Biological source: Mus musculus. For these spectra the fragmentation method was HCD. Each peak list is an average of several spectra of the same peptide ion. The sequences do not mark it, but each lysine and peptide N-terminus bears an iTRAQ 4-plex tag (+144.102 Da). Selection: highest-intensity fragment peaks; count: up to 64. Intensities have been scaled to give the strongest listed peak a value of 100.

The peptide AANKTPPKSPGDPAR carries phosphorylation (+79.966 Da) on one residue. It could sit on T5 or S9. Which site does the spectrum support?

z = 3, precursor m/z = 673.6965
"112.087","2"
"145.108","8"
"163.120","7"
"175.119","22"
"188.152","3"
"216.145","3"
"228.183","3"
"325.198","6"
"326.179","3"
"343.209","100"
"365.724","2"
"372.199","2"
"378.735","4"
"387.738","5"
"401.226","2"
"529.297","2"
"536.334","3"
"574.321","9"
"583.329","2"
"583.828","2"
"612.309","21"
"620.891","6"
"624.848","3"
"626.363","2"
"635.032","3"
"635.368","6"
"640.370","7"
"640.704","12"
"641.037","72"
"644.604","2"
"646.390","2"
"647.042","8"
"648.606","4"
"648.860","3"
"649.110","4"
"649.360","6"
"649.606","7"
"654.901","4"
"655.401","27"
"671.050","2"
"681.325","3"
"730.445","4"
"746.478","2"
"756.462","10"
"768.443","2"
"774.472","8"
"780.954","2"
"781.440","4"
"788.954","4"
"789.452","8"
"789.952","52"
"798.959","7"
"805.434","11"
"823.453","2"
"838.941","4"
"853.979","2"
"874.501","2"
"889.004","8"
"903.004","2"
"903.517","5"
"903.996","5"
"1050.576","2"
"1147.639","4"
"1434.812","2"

The assignment to S9 agrees with b5^2+ at 387.738, b8^2+ at 620.891 and b5 at 774.472, while the assignment to T5 does not. The modification is assigned to S9: AANKTPPKS(+79.97)PGDPAR.

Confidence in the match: firm
Peak labels:
m/z 112.087: Imm-R-NH3
m/z 145.108: whole tag
m/z 175.119: y1
m/z 188.152: a1
m/z 216.145: b1
m/z 325.198: y3-H2O
m/z 326.179: y3-NH3
m/z 343.209: y3
m/z 378.735: b5-H2O^2+
m/z 387.738: b5^2+
m/z 401.226: b3
m/z 574.321: y10-H3PO4^2+
m/z 612.309: y6
m/z 620.891: b8^2+
m/z 624.848: y11-H3PO4^2+
m/z 641.037: p-H3PO4^3+
m/z 681.325: y7-H3PO4
m/z 746.478: a5
m/z 756.462: b5-H2O
m/z 774.472: b5
m/z 789.952: b12-H3PO4^2+
m/z 838.941: b12^2+
m/z 1050.576: y9-H3PO4
m/z 1147.639: y10-H3PO4